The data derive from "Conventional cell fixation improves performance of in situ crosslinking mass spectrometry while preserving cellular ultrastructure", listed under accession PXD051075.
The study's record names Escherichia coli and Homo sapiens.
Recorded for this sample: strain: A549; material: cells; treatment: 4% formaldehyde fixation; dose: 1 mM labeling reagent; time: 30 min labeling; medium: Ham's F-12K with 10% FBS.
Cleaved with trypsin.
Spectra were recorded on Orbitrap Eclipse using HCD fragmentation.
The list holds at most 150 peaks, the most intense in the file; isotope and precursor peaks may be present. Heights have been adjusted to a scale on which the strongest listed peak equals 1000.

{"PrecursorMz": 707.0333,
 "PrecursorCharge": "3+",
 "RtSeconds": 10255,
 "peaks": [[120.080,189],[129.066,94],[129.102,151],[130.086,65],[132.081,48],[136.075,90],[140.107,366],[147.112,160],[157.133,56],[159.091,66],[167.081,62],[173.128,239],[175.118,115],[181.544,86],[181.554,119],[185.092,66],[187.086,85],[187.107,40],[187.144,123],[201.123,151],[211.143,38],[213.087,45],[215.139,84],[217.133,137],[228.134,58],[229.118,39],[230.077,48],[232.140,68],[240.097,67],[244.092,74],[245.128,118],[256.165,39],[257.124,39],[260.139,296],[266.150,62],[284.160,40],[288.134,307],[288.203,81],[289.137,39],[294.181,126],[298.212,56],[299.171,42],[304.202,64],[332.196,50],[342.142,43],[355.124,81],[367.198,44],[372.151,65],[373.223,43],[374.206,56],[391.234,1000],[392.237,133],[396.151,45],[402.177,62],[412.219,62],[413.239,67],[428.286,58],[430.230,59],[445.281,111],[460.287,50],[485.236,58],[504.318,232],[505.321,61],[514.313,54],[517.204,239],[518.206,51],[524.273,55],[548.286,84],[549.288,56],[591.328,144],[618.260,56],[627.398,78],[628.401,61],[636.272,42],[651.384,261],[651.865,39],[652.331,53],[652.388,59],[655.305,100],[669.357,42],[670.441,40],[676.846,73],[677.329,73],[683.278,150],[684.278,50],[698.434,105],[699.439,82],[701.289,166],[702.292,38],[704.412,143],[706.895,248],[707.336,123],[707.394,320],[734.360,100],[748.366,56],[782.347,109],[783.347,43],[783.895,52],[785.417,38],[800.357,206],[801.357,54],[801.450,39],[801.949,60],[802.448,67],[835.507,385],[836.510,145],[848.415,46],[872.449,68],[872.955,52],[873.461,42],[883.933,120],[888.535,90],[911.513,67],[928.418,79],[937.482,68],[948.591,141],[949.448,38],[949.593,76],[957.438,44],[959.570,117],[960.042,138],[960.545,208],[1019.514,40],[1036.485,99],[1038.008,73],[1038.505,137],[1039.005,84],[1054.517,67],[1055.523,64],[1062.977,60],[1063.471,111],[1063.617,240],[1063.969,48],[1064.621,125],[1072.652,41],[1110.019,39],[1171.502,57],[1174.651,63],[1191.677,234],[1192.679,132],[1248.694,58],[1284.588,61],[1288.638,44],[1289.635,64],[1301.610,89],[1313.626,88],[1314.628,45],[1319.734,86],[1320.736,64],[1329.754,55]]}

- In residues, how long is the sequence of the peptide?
  17 residues long.

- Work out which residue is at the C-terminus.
  Residue: lysine (K).

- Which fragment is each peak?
  y1+ 147.11
y2+ 294.18
y3+ 391.23
y4+ 504.32
y5+ 651.38
y6+ 835.51
y7+ 948.59
y8+ 1063.62
y9+ 1191.68
y10+ 1319.73
y13++ 801.95
b2+ 288.13
b3+ 402.18
b4+ 517.20
b6+ 701.29
b7+ 800.36
b8+ 928.42
b10+ 1171.50
b11+ 1284.59
y1-H2O+ 129.10
y1-NH3+ 130.09
y3-H2O+ 373.22
y3-NH3+ 374.21
y9-NH3+ 1174.65
b6-H2O+ 683.28
b7-H2O+ 782.35
a2+ 260.14
internal PS-H2O 167.08
internal PS 185.09
internal SV 187.11
internal DI-CO 201.12
internal LP 211.14
internal DP 213.09
internal PF-CO 217.13
internal VQ 228.13
internal DI 229.12
internal ND 230.08
internal QD 244.09
internal PF 245.13
internal QQ 257.12
internal PSV-H2O 266.15
internal PSV 284.16
internal IK(prop) 298.21
internal K(prop)F-CO 304.20
internal K(prop)F 332.20
internal QQD 372.15
internal PSVQ 412.22
internal DIK(prop) 413.24
internal IK(prop)F 445.28
internal QQDI 485.24
internal PSVQQD 655.31
imm. F 120.08
imm. W 159.09
b2+ isotope 289.14
y3+ isotope 392.24
y4+ isotope 505.32
b4+ isotope 518.21
y5+ isotope 652.39
b6-H2O+ isotope 684.28
b6+ isotope 702.29
b7-H2O+ isotope 783.35
b7+ isotope 801.36
y13++ isotope 802.45
y6+ isotope 836.51
y7+ isotope 949.59
y8+ isotope 1064.62
y9+ isotope 1192.68
y10+ isotope 1320.74

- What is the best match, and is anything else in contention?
  * TWNDPSVQQDIK(prop)FLPFK | strong

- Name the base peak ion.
  m/z 391.234: y3+, the last 3 residues (PFK), charge 1+.